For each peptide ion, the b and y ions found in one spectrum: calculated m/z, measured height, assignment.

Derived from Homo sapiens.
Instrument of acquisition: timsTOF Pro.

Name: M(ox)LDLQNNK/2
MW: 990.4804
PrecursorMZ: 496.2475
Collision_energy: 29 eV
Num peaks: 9
261.127 64 b2
375.199 100 y3
489.238 47 b4
503.257 45 y4
616.341 89 y5
617.296 45 b5
731.339 6 b6
731.368 75 y6
844.452 58 y7

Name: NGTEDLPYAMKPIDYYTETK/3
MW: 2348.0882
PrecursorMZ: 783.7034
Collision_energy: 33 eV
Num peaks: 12
478.251 45 y4
565.274 98 y9²⁺
629.322 82 y10²⁺
773.366 100 b14²⁺
860.419 100 y14²⁺
916.961 7 y15²⁺
936.430 74 b16²⁺
1032.488 49 y8
1089.519 89 y18²⁺
1118.030 94 y19²⁺
1129.541 52 y9
1388.677 15 y11

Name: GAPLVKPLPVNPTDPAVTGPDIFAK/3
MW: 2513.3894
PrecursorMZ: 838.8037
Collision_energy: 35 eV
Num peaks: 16
558.308 58 y11²⁺
593.329 78 y5
615.822 54 y12²⁺
690.382 69 y6
714.872 100 y14²⁺
747.404 90 y7
771.894 60 y15²⁺
776.503 54 b8
848.451 96 y8
869.954 50 y17²⁺
913.015 68 b19²⁺
947.520 67 y9
972.624 38 b10
1086.667 34 b11
1115.609 85 y11
1230.636 35 y12

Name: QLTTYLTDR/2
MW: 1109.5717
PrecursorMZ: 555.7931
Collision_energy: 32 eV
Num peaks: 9
242.150 60 b2
290.146 52 y2
391.194 33 y3
504.278 24 y4
607.309 56 b5
667.341 41 y5
768.389 69 y6
869.436 100 y7
982.520 53 y8

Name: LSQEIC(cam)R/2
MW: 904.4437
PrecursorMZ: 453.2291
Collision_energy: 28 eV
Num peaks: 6
335.150 86 y2
448.234 100 y3
571.309 23 b5
577.276 46 y4
705.335 81 y5
792.367 43 y6

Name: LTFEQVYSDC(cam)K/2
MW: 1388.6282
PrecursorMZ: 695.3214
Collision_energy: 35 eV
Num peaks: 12
307.143 28 y2
362.207 100 b3
491.250 87 b4
509.202 56 y4
619.309 56 b5
672.266 59 y5
718.377 41 b6
771.334 33 y6
899.393 57 y7
1028.435 58 y8
1175.504 15 y9
1276.551 20 y10

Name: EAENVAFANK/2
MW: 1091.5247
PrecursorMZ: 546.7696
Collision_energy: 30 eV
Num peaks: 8
261.156 65 y2
332.193 44 y3
479.261 94 y4
550.298 100 y5
649.367 82 y6
763.410 87 y7
892.452 28 y8
963.489 84 y9

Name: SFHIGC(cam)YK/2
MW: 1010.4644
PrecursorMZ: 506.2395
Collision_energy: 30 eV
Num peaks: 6
372.167 78 b3
485.251 93 b4
527.228 100 y4
640.312 84 y5
702.303 98 b6
777.371 89 y6

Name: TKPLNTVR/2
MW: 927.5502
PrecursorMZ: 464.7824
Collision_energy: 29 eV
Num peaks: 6
274.187 33 y2
440.287 31 b4
489.278 25 y4
602.362 46 y5
655.377 31 b6
699.415 100 y6